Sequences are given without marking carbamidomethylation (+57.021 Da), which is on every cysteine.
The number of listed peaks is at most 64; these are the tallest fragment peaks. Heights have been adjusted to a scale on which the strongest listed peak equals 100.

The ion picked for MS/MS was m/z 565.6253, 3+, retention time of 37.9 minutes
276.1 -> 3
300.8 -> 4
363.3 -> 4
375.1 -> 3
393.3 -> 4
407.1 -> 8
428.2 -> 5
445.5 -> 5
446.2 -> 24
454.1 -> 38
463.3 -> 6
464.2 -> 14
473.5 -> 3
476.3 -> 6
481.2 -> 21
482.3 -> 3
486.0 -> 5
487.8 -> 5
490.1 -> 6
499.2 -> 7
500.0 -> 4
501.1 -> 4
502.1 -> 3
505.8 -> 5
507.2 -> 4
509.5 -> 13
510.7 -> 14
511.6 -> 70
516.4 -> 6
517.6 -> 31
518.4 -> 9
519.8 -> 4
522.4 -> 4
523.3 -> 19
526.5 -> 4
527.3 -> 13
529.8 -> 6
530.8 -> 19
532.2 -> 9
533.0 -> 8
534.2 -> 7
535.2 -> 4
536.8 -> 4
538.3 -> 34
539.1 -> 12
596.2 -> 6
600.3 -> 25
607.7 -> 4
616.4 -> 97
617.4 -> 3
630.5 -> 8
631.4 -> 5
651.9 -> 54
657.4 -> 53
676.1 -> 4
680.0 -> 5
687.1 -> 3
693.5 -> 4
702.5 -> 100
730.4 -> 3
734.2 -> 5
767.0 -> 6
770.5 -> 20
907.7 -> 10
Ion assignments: 600.3 -> y5; 657.4 -> y6 +G; 770.5 -> y7 +L; 907.7 -> y8 +H; 616.4 -> y11(2+) +VPQ; 651.9 -> y12(2+) +A; 702.5 -> y13(2+) +T; 393.3 -> b4; 464.2 -> b5 +A; 519.8 -> b10(2+); 509.5 -> y9-18(2+); 375.1 -> b4-18; 446.2 -> b5-18; 510.7 -> b10-18(2+)
Assignment: SGM(ox)TAVPQHLGPSLQR
Confidence: 0.98
PTMs: oxidation on M3; Formula: C71H119N23O23S; Calculated monoisotopic mass: 1693.8570 Da; Precursor error: -1.7 ppm; Share of listed intensity explained: 48%; Backbone bonds with an ion: 7 of 15; Observed mass: 1693.854 Da

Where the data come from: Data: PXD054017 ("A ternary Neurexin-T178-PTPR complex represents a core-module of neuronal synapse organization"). Species in the dataset: Mus musculus and Rattus norvegicus. Experimental condition: material: brain membrane fraction; treatment: affinity purification with anti-NRX1A; method: Orbitrap Elite, CID top10. Proteins were subjected to digestion with trypsin. Note that fragmentation was by CID. Fragment tolerance: 0.5 m/z.